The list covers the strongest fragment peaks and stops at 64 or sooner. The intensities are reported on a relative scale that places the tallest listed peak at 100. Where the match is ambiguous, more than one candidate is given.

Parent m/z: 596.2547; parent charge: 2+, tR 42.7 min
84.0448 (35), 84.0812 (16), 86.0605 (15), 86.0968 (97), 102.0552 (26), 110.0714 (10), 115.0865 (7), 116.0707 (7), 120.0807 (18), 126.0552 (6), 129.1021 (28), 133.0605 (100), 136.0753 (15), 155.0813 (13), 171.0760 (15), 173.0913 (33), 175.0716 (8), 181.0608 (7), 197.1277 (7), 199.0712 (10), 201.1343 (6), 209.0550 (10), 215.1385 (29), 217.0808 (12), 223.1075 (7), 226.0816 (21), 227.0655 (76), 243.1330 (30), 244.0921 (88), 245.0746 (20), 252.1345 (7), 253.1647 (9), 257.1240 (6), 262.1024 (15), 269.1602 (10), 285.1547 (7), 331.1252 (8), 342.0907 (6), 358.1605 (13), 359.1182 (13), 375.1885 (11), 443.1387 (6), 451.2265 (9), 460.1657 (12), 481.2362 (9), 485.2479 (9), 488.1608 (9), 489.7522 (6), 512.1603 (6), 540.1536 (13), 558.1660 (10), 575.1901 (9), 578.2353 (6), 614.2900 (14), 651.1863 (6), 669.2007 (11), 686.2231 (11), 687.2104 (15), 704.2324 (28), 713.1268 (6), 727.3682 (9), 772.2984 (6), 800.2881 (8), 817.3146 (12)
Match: TDNEDEIIEN (99%)
Modifications: none
Precursor error: +0.8 ppm
Explained intensity: 56%
Bond coverage: 8 of 9
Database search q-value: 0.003
Organism: Homo sapiens
Observed mass: 1190.495 Da
Residues whose order the peaks leave open: T1-D2
Annotation:
y1: 133.0605
imm L/I: 86.0968
y2-H2O: 244.0921
imm E-H2O: 84.0448
int. EI: 243.1330
int. EI-CO: 215.1385
b6: 704.2324
imm E: 102.0552
y2-NH3: 245.0746
y2: 262.1024
b6-NH3: 687.2104
y3-NH3: 358.1605
int. DNE: 359.1182
b4: 460.1657
b2: 217.0808
b7: 817.3146
b6-H2O: 686.2231
y3: 375.1885
b5-NH3: 558.1660
b2-H2O: 199.0712
b5: 575.1901
int. NEDE: 488.1608
b7-NH3: 800.2881
b3: 331.1252
b4-NH3: 443.1387

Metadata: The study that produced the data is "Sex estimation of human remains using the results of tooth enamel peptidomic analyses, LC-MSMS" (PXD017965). Organism: Homo sapiens. Recorded for this sample: material: tooth enamel (archaeological remains). Peptides analyzed as is, no protease digest. Mass spectrometer used: Q Exactive.